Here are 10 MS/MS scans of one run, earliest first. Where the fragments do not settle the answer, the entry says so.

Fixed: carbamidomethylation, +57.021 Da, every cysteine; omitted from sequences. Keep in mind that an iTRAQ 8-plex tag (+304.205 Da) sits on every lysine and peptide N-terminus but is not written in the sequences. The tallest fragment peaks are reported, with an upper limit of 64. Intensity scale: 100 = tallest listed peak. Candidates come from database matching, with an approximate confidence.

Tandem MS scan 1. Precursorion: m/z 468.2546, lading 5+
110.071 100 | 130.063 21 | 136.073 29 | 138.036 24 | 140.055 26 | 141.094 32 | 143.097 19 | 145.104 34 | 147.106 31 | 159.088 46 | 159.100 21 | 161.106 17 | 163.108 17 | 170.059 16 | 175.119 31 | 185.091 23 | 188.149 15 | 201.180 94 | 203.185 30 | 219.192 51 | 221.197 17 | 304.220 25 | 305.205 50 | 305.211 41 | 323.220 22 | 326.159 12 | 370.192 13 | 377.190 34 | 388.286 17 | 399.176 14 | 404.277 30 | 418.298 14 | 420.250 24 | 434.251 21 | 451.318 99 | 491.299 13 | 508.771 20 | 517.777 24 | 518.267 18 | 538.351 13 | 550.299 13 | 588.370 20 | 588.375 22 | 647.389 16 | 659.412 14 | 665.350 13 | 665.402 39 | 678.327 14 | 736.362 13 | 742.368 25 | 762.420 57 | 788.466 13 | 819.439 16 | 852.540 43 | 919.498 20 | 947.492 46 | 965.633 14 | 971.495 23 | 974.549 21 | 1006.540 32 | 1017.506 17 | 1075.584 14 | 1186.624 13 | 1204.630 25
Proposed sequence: WRN[Deamidated]GQSVETWEAHK (confidence 90%)
Peak identities:
* 110.07 = Imm-H
* 305.21 = tag ion
* 370.19 = y13(5+)
* 451.32 = y1
* 491.30 = b1
* 508.77 = b6-H2O(2+)
* 517.78 = b6(2+)
* 588.38 = y2
* 647.39 = b2
* 659.41 = y3
* 762.42 = b3
* 788.47 = y4
* 819.44 = b4
* 947.49 = b5
* 974.55 = y5
* 1017.51 = b6-NH3
* 1075.58 = y6
* 1186.62 = y7-H2O
* 1204.63 = y7

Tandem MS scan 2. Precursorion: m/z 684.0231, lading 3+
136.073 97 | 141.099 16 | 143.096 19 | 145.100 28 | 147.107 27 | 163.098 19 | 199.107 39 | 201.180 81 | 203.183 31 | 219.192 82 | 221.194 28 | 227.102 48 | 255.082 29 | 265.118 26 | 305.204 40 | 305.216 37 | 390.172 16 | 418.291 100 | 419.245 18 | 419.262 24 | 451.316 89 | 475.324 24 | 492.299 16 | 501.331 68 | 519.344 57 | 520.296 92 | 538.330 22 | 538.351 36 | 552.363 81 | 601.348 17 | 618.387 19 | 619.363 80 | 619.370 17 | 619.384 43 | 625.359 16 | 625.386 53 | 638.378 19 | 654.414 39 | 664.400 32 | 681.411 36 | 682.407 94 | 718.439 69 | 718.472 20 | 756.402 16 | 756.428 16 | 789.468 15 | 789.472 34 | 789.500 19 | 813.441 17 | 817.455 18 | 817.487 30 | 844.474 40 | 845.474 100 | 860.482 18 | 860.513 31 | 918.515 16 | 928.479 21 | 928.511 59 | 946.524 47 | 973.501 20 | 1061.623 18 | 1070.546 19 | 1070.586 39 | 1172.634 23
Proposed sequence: NTVVAAFDN[Deamidated]GMSSK (confidence 85%); else NTVVAAFDNGMSSK at M+1 (confidence 5%)
Deamidation and a 13C precursor both add about 1 Da.
Peak identities, assuming the first:
* 419.26 = b1
* 451.32 = y1
* 492.30 = a2
* 520.30 = b2
* 538.35 = y2
* 619.37 = b3
* 625.39 = y3
* 718.44 = b4
* 756.43 = y4
* 789.47 = b5
* 813.44 = y5
* 860.51 = b6
* 928.48 = y6

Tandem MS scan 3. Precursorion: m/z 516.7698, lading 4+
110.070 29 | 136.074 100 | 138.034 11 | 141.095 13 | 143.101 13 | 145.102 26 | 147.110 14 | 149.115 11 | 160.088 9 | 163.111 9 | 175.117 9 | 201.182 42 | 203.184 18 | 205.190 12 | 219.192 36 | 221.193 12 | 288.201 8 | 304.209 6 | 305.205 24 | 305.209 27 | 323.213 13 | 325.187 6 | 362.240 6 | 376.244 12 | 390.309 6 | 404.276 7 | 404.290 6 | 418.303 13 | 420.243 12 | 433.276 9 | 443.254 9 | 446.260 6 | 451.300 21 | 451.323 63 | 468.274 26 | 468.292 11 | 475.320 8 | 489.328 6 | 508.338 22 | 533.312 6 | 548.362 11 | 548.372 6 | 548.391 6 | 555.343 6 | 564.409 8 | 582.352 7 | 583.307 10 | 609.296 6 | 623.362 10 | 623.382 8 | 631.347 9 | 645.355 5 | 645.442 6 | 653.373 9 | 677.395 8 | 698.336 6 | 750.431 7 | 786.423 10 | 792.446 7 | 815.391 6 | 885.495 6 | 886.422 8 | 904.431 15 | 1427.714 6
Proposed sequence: YYN[Deamidated]SAFQVYN[Deamidated]GK (confidence 95%)
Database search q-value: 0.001
Peak identities:
* 136.07 = Imm-Y
* 305.21 = tag ion
* 443.25 = y5(2+)
* 451.32 = y1
* 468.27 = b1
* 508.34 = y2
* 623.36 = y3
* 631.35 = b2
* 786.42 = y4
* 815.39 = b4-H2O
* 885.50 = y5
* 886.42 = b5-H2O
* 904.43 = b5

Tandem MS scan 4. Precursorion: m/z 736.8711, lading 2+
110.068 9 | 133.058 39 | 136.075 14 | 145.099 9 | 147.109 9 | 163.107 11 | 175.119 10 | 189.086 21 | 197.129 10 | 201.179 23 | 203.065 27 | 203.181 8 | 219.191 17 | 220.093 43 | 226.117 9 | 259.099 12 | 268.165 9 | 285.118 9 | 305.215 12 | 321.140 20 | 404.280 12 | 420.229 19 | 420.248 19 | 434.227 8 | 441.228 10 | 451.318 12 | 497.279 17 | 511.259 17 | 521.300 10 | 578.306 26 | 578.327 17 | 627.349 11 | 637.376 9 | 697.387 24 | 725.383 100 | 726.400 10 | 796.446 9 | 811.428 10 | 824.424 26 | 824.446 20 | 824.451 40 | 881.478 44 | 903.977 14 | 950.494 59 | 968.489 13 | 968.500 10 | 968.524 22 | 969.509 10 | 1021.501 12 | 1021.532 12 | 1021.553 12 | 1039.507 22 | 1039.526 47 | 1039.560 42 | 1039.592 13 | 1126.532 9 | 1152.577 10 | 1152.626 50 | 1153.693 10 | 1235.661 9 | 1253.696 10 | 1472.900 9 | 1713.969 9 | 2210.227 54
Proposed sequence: DTGFVGSALTSN (confidence 99%)
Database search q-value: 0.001
Peak identities:
* 203.07 = y2-NH3
* 220.09 = y2
* 305.22 = tag ion
* 321.14 = y3
* 420.25 = b1
* 434.23 = y4
* 578.31 = b3
* 697.39 = a4
* 725.38 = b4
* 796.45 = a5
* 824.45 = b5
* 881.48 = b6
* 950.49 = b7-H2O
* 968.50 = b7
* 969.51 = b7 isotope
* 1021.53 = b8-H2O
* 1039.53 = b8
* 1152.63 = b9
* 1235.66 = b10-H2O

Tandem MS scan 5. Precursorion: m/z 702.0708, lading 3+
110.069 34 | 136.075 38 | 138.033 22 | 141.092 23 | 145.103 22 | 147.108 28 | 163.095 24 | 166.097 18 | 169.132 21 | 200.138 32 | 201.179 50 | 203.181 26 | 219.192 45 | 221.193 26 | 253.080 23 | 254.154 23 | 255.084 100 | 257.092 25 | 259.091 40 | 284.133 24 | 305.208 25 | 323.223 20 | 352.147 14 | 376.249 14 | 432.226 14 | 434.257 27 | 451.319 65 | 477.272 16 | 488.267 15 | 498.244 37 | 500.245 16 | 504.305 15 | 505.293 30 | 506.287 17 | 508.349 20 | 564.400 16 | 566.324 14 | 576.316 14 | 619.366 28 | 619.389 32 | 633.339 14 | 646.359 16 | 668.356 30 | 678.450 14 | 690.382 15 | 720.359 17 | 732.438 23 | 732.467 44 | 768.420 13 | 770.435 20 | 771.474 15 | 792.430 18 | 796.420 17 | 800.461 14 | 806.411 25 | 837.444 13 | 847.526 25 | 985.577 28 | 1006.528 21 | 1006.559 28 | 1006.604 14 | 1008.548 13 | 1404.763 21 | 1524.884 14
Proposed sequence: GGSIIPVGLPLQHVGEAR (confidence 65%); else something unlisted (confidence 35%)
Peak identities:
* 110.07 = Imm-H
* 432.23 = y4
* 506.29 = b3
* 619.37 = b4
* 668.36 = y6
* 732.47 = b5
* 796.42 = y7
* 1006.53 = y9

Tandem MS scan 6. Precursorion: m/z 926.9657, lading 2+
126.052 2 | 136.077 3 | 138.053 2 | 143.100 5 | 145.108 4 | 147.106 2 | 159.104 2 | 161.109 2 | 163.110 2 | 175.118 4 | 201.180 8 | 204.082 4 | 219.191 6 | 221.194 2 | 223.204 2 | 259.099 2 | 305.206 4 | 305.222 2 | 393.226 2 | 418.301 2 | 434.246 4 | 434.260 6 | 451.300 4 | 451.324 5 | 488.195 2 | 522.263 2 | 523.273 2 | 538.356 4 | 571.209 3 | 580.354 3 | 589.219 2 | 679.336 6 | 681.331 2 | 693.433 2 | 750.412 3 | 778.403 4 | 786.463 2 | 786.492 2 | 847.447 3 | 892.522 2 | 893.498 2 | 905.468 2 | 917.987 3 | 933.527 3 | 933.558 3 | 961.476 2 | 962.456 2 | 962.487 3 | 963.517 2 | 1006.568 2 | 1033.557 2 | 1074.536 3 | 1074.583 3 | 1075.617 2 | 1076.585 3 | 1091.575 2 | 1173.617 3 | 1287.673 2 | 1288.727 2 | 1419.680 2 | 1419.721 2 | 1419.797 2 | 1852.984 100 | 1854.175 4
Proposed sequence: EMNVIGGPVEEFAR at M+1 (confidence 90%)
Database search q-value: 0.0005
Peak identities:
* 175.12 = y1
* 393.23 = y3
* 434.26 = b1
* 522.26 = y4
* 679.34 = b3
* 750.41 = a4
* 778.40 = b4
* 847.45 = y7
* 917.99 = precursor-NH3(2+)
* 961.48 = y9
* 962.49 = y9 isotope
* 1173.62 = y11
* 1287.67 = y12

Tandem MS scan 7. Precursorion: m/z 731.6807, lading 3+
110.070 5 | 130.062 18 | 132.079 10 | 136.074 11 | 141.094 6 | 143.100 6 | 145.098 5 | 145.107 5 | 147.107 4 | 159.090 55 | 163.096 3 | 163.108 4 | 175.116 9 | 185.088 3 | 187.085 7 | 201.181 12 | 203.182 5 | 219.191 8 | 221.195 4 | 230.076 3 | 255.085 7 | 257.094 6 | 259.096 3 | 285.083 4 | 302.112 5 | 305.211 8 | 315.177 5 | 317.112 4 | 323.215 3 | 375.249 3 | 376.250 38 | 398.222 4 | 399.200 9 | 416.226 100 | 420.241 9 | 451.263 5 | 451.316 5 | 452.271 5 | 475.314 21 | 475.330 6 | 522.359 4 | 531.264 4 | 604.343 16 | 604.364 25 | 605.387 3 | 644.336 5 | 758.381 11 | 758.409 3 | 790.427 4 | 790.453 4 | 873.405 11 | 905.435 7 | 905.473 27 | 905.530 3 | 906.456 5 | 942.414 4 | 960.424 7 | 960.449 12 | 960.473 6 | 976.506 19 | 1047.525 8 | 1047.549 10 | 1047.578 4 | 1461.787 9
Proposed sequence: AVEWDAAWSN[Deamidated]NLDPSGR (confidence 95%)
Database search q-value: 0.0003
Peak identities:
* 159.09 = Imm-W
* 175.12 = y1
* 230.08 = internal-N[Deamidated]N
* 302.11 = internal-WD
* 305.21 = tag ion
* 317.11 = internal-SN[Deamidated]N
* 376.25 = b1
* 398.22 = y4-H2O
* 399.20 = y4-NH3
* 416.23 = y4
* 475.31 = b2
* 604.36 = b3
* 644.34 = y6
* 758.38 = y7
* 790.45 = b4
* 873.41 = y8
* 905.47 = b5
* 942.41 = y9-H2O
* 960.45 = y9
* 976.51 = b6
* 1047.55 = b7

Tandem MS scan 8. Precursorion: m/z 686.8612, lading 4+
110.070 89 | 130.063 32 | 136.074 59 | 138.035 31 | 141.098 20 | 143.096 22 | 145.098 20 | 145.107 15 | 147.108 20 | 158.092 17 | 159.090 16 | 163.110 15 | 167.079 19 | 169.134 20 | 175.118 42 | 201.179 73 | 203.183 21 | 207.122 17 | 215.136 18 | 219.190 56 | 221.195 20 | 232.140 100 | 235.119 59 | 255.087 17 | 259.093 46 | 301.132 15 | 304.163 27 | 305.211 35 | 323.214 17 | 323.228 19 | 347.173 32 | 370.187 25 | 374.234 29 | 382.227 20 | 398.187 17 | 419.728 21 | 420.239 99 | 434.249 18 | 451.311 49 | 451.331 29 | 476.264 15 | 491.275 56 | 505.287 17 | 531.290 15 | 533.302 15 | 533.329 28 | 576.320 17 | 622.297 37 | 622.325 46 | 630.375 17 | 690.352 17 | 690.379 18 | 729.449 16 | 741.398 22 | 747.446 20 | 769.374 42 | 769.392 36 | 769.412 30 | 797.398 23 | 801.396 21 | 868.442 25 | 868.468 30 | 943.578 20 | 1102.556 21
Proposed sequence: N[Deamidated]AMFVPHYTLNAHTIVVALN[Deamidated]GR (confidence 99%)
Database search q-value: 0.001
Peak identities:
* 110.07 = Imm-H
* 136.07 = Imm-Y
* 158.09 = y1-NH3
* 175.12 = y1
* 232.14 = y2
* 305.21 = tag ion
* 347.17 = y3
* 420.24 = b1
* 491.28 = b2
* 531.29 = y5
* 576.32 = y11(2+)
* 622.33 = b3
* 769.39 = b4
* 797.40 = b11(2+)
* 868.44 = b5
* 1102.56 = b7

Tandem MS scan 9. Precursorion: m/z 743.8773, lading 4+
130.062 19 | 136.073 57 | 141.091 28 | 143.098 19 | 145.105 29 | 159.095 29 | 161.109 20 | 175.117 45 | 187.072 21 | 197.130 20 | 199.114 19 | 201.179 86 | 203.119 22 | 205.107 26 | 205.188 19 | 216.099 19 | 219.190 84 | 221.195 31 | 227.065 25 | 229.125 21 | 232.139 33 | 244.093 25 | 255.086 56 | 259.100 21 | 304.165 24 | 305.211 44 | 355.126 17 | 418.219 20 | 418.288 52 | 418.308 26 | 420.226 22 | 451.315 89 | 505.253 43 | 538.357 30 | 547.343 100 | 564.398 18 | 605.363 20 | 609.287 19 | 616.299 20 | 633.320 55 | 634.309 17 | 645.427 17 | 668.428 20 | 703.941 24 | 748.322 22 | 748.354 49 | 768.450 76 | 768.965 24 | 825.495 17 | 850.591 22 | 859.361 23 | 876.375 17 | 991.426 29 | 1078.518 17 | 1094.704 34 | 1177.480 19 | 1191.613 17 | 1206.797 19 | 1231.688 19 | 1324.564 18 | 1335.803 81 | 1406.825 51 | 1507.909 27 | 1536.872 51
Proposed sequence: IKQDIEAELFGEDQNQ[Deamidated]SWGR (confidence 60%); else IKQDIEAELFGEDQN[Deamidated]QSWGR (confidence 30%)
The site of the modification is ambiguous.
Peak identities, assuming the first:
* 175.12 = y1
* 232.14 = y2
* 305.21 = tag ion
* 418.22 = y3
* 505.25 = y4
* 547.34 = b4(2+)
* 748.32 = y6
* 768.45 = b8(2+)
* 850.59 = b2
* 859.36 = y7-NH3
* 991.43 = y8
* 1177.48 = y10
* 1324.56 = y11
* 1335.80 = b6
* 1406.83 = b7

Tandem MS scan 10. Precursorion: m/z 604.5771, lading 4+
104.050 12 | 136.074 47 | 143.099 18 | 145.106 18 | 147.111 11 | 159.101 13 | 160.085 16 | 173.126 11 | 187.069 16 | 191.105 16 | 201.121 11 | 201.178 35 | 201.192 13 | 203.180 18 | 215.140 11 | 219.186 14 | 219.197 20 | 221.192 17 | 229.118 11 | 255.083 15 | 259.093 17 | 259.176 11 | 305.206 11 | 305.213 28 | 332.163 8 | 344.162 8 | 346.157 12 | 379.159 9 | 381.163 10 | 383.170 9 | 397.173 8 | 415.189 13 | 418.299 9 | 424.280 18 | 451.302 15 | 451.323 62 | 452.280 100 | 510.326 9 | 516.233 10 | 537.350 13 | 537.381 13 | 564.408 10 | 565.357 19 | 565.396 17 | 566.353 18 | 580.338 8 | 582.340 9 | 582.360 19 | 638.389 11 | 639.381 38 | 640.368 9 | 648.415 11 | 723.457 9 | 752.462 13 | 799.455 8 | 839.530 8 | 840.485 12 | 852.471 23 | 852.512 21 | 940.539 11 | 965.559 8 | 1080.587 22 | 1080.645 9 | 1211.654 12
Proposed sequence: FITGELDMVYTSLGMK at M+2 (confidence 99%)
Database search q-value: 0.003
Peak identities:
* 136.07 = Imm-Y
* 305.21 = tag ion
* 424.28 = a1
* 451.32 = y1
* 452.28 = b1
* 565.36 = b2
* 582.36 = y2
* 639.38 = y3
* 648.42 = b3-H2O
* 752.46 = y4
* 852.47 = b5
* 940.54 = y6
* 965.56 = b6
* 1080.59 = b7

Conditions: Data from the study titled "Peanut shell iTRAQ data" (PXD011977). Sampled organism(s): Arachis hypogaea. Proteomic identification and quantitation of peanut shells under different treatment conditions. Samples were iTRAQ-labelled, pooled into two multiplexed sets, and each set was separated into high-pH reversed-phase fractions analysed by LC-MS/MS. Conditions of this sample: run type: fraction series; material: shell; extract: high-pH reversed-phase peptide fraction; itraq channels: mixed treatment conditions. Proteins were proteolysed with trypsin. Note that the instrument was TripleTOF 5600.